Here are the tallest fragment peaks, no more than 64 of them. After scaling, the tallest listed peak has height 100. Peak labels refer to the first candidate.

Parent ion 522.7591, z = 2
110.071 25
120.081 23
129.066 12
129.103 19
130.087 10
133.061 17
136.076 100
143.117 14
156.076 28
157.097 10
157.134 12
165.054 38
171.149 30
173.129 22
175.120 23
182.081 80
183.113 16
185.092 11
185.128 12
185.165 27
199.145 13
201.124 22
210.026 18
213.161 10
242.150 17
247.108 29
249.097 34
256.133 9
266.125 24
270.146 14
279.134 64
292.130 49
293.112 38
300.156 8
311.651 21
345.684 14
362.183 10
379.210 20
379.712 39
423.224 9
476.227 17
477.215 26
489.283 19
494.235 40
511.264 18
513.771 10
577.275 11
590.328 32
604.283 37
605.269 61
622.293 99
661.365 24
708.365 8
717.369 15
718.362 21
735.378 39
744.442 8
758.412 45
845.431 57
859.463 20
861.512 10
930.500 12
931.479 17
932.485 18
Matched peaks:
| m/z | ion |
|---|---|
| 110.071 | imm(H) |
| 136.076 | imm(Y) |
| 182.081 | y1 |
| 242.150 | int. QL |
| 249.097 | b2-NH3 |
| 266.125 | b2 |
| 292.130 | y2-H2O |
| 293.112 | y2-NH3 |
| 311.651 | b5++ |
| 362.183 | b3-NH3 |
| 379.210 | b3 |
| 423.224 | y3 |
| 476.227 | b4-H2O |
| 494.235 | b4 |
| 604.283 | b5-H2O |
| 605.269 | b5-NH3 |
| 622.293 | b5 |
| 717.369 | b6-H2O |
| 735.378 | b6 |
| 845.431 | b7-H2O |
Candidate peptides: {"QHLDQLQY": "99%"}
Modifications: none
Calculated mass: 1043.5036 Da
Precursor mass error: +0.0 ppm
Share of listed intensity explained: 48%
Bond coverage: 6 of 7
Protein match: Medium-chain acyl-CoA ligase ACSF2, mitochondrial (ACSF2, Q96CM8)
Neutral mass: 1043.504 Da
Termini: one end was not made by the enzyme
Residues whose order the peaks leave open: Q1-H2

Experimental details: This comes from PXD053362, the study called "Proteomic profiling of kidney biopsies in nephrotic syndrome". Sample from Homo sapiens. Digestion of the proteins employed trypsin. Run on Orbitrap Exploris 480, fragmented with HCD.